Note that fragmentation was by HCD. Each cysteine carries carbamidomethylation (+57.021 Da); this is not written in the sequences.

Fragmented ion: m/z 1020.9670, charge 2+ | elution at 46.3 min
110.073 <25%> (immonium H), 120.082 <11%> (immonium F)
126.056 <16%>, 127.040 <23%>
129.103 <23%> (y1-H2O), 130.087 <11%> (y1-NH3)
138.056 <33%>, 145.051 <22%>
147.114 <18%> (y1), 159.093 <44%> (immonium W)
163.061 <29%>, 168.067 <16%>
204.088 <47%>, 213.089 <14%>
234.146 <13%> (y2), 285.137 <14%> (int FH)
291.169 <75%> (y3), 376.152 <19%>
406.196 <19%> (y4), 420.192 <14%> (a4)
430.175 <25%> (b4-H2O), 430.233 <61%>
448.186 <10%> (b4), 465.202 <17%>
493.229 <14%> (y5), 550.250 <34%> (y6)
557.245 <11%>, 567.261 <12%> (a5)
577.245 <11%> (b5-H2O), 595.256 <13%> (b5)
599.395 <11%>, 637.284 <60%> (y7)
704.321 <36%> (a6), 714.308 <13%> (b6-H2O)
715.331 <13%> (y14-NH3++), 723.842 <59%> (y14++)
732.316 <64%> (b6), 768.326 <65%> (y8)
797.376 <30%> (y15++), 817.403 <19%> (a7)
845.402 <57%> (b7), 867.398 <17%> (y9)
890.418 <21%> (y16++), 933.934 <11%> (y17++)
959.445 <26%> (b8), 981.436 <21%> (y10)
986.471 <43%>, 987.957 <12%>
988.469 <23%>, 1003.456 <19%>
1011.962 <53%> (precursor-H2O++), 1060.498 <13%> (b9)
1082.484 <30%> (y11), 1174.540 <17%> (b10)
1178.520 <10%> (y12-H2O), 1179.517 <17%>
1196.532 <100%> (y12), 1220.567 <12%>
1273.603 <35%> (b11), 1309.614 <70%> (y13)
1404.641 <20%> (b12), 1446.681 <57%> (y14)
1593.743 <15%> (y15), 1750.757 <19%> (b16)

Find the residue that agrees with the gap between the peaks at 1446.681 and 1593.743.
Subtraction gives 147.062, which matches the residue mass of phenylalanine (F) (147.068).

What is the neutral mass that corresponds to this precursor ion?
Evaluating 2 × (m/z − 1.00728) gives 2039.919 Da.

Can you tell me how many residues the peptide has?
Its length is 19 residues.

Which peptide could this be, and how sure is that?
SSSWFHLNTNVMSGSN(deam)GSK
Confidence: very strong, 99%

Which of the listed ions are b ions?
b4, b5, b6, b7, b8, b9, b10, b11, b12 and b16.

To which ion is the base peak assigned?
m/z 1196.532 is due to y12, that is, the last 12 residues (NTNVMSGSNGSK), charge 1+.

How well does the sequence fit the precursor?
The calculated m/z comes out at 1020.9576, for an error of +9.2 ppm.

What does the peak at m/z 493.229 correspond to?
m/z 493.229, ion y5, the last 5 residues (SNGSK), charge 1+.